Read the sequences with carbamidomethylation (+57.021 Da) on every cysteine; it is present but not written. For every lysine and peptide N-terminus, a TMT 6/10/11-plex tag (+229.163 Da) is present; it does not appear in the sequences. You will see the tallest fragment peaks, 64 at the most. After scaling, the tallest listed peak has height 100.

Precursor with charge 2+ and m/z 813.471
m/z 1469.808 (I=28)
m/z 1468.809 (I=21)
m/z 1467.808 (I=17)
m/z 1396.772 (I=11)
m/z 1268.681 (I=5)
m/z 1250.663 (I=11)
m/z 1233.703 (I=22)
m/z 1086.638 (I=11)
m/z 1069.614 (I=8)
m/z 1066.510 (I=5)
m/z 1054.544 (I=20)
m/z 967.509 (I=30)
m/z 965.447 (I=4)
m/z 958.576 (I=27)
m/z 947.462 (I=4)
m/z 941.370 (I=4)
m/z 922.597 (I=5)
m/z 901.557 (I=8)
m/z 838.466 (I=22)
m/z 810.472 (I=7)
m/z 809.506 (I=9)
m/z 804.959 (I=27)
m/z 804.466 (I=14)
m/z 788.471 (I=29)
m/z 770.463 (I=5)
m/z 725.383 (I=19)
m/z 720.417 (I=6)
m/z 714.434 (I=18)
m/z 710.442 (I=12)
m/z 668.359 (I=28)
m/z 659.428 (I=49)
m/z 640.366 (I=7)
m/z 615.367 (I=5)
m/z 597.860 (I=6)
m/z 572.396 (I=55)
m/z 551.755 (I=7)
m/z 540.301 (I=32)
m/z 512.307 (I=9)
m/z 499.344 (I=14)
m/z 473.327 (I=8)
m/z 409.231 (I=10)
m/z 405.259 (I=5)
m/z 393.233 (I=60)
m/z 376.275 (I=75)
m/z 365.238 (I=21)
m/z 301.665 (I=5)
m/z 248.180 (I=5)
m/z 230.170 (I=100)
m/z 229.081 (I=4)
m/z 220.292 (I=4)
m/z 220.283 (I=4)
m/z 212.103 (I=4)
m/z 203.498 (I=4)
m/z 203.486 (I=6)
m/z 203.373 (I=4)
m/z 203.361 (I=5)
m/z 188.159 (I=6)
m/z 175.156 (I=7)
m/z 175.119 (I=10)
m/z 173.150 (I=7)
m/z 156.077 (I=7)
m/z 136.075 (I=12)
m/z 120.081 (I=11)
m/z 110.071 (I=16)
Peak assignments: 376.28 -> y1 +K, 572.40 -> y3 +PV, 659.43 -> y4 +S, 788.47 -> y5 +E, 901.56 -> y6 +I, 958.58 -> y7 +G, 1086.64 -> y8 +Q, 1233.70 -> y9 +F, 393.23 -> b1 +Y, 540.30 -> b2 +F, 668.36 -> b3 +Q, 725.38 -> b4 +G, 838.47 -> b5 +I, 967.51 -> b6 +E, 1054.54 -> b7 +S, 1250.66 -> b9 +PV, 770.46 -> y5-18, 1069.61 -> y8-17, 365.24 -> a1, 512.31 -> a2, 640.37 -> a3, 810.47 -> a5, 804.47 -> parent-18^2, 804.96 -> parent-17^2, 120.08 -> imm F, 136.08 -> imm Y, 230.17 -> intact tag
ID: YFQGIESPVK
Chance of being right: 99%
Mods: only the fixed ones | Chemical formula: C71[13C]8H122N14[15N]2O20 | Calculated monoisotopic mass: 1624.9230 Da | Share of listed intensity explained: 70% | Backbone bonds with an ion: 8 of 9 | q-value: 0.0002
Likely interfering peptide: VAVPNVIYCECGEPTLPHR, 3+, precursor 814.08. Ions: 175.12 -> y1, 409.23 -> y3, 499.34 -> b3, 710.44 -> b5, 720.42 -> y6, 809.51 -> b6, 922.60 -> b7, 1066.51 -> y9

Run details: The sample was obtained from Oceanidesulfovibrio marinus. Conditions of this sample: run type: fraction series; strain: CS1; material: cells. Digestion of the proteins employed trypsin. Fragmentation was carried out by HCD, with Q Exactive Plus as the instrument.